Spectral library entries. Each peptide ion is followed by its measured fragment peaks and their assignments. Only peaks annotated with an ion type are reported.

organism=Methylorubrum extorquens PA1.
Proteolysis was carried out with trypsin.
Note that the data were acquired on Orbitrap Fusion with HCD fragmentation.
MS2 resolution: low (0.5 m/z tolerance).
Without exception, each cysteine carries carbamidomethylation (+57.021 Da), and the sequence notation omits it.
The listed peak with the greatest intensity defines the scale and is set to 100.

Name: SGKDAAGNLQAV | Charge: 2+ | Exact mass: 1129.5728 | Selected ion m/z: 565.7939
Ion m/z & Height & annotation \\
118.14 & 40 & y1 \\
172.13 & 14 & y2-NH3 \\
189.18 & 94 & y2 \\
299.16 & 20 & y3-H2O \\
317.17 & 14 & y3 \\
388.17 & 16 & b4 \\
407.78 & 58 & b9^2 \\
459.16 & 31 & b5 \\
471.86 & 30 & b10^2 \\
507.26 & 31 & b11^2 \\
530.27 & 44 & b6 \\
587.47 & 17 & b7 \\
684.39 & 34 & b8-NH3 \\
701.35 & 100 & b8 \\
702.41 & 18 & b8 iso1 \\
797.46 & 12 & b9-NH3 \\
814.50 & 28 & b9 \\
815.46 & 12 & b9 iso1 \\
942.59 & 30 & b10 \\
943.54 & 13 & b10 iso1 \\
END
Probability: 0.99

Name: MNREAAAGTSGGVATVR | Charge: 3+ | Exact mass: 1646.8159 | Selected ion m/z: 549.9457
Ion m/z & Height & annotation \\
175.17 & 20 & y1 \\
228.13 & 21 & b2-H2O \\
302.02 & 24 & y6^2 or b5^2 \\
402.13 & 21 & b3 \\
446.28 & 68 & y4 \\
486.30 & 13 & b10-H2O^2 \\
528.35 & 23 & y5-NH3 \\
545.27 & 16 & y5 \\
602.39 & 33 & y6 \\
659.46 & 100 & y7 \\
660.58 & 20 & y7 iso1 \\
673.41 & 30 & b6 \\
716.40 & 15 & a7 \\
744.38 & 29 & b7 \\
746.58 & 36 & y8 \\
801.42 & 31 & b8 \\
902.54 & 14 & b9 \\
END
Probability: 0.99

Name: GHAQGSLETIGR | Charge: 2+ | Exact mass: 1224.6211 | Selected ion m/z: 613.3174
Ion m/z & Height & annotation \\
167.13 & 25 & a2 \\
175.14 & 13 & y1 \\
178.13 & 19 & b2-NH3 \\
195.03 & 100 & b2 \\
248.06 & 9 & b3-H2O \\
266.09 & 45 & b3 \\
326.21 & 7 & b7^2 \\
366.10 & 7 & a4 \\
394.26 & 12 & b4 \\
446.38 & 18 & y4 \\
575.40 & 7 & y5 \\
585.02 & 29 & y11^2 \\
688.44 & 11 & y6 \\
775.51 & 15 & y7 \\
832.54 & 43 & y8 \\
833.44 & 10 & y8 iso1 \\
943.62 & 10 & y9-NH3 \\
960.53 & 41 & y9 \\
961.49 & 12 & y9 iso1 \\
1031.60 & 86 & y10 \\
1032.73 & 37 & y10 iso1 \\
END
Probability: 0.99